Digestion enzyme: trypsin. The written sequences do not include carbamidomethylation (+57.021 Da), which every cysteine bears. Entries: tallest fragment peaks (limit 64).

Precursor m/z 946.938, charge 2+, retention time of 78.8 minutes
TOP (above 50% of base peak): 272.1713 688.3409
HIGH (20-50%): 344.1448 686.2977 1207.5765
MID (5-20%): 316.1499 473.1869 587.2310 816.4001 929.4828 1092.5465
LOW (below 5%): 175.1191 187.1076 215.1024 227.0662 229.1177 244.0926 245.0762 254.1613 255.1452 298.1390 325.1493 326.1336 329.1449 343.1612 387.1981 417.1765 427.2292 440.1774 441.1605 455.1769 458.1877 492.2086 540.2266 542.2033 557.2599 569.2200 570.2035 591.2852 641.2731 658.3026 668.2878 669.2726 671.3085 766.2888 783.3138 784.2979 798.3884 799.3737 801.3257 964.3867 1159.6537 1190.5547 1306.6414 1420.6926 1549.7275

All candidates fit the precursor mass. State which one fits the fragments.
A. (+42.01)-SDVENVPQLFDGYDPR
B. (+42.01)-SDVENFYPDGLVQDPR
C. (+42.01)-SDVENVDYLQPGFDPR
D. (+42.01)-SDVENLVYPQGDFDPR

Answer: C

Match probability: 99%
Peaks accounted for: y1 175.1191, y2 272.1713, y3 387.1981, y5 591.2852, y6 688.3409, y7 816.4001, y8 929.4828, y9 1092.5465, y10 1207.5765, y11 1306.6414, y12 1420.6926, y13 1549.7275, b2 245.0762, b3 344.1448, b4 473.1869, b5 587.2310, b6 686.2977, b7 801.3257, b8 964.3867, y2-H2O 254.1613, y2-NH3 255.1452, y6-NH3 671.3085, y7-H2O 798.3884, y7-NH3 799.3737, y10-NH3 1190.5547, b2-H2O 227.0662, b3-H2O 326.1336, b4-H2O 455.1769, b5-H2O 569.2200, b5-NH3 570.2035, b6-H2O 668.2878, b6-NH3 669.2726, b7-H2O 783.3138, b7-NH3 784.2979, a3 316.1499, a6 658.3026, internal-DV-CO 187.1076, internal-DV 215.1024, internal-VE 229.1177, internal-EN 244.0926, internal-VEN-H2O 325.1493, internal-NVD 329.1449, internal-VEN 343.1612, internal-PGFD 417.1765, internal-DVEN 458.1877, internal-NVDY 492.2086